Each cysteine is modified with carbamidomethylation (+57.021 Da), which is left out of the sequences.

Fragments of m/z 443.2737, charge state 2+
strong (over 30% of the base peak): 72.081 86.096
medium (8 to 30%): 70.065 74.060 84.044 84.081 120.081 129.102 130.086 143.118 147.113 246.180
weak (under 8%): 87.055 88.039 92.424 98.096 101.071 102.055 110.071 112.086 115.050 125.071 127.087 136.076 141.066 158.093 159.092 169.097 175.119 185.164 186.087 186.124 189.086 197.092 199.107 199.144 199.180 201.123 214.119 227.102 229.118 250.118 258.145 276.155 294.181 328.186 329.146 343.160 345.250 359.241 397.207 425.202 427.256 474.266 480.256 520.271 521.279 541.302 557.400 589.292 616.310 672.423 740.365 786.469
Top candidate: VNDIVVVK (confidence 99%)
Mods: none; Formula: C40H72N10O12; Calculated mass: 884.5331 Da; Intensity explained: 60%; Backbone bonds with an ion: 6 of 7; From protein: Cadmium, zinc and cobalt-transporting ATPase (cadA, Q59465); Residues: 209-216; Protein's organism: Helicobacter pylori; Measured neutral mass: 884.533 Da; Order not shown by the fragments: I4-V5
Marked peaks: immonium V 72.081, immonium L/I 86.096, y1+ 147.113, immonium K-NH3 84.081, y1-H2O+ 129.102, y1-NH3+ 130.086, y2+ 246.180, immonium N 87.055, DIV internal 328.186, y3+ 345.250, NDI internal 343.160, y7+ 786.469, y5+ 557.400, VV internal 199.144, b2+ 214.119, b2-NH3+ 197.092, b3+ 329.146, DI internal 229.118, immonium D 88.039, DI-CO internal 201.123, DIVV internal 427.256, y6+ 672.423, b4-NH3+ 425.202, b5+ 541.302, a2+ 186.124

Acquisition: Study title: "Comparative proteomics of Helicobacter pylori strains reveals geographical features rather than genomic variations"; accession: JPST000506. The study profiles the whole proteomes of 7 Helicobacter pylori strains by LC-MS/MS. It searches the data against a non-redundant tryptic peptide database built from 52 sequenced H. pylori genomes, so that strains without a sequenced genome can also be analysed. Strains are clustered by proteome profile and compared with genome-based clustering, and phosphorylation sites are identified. Proteins were digested with trypsin.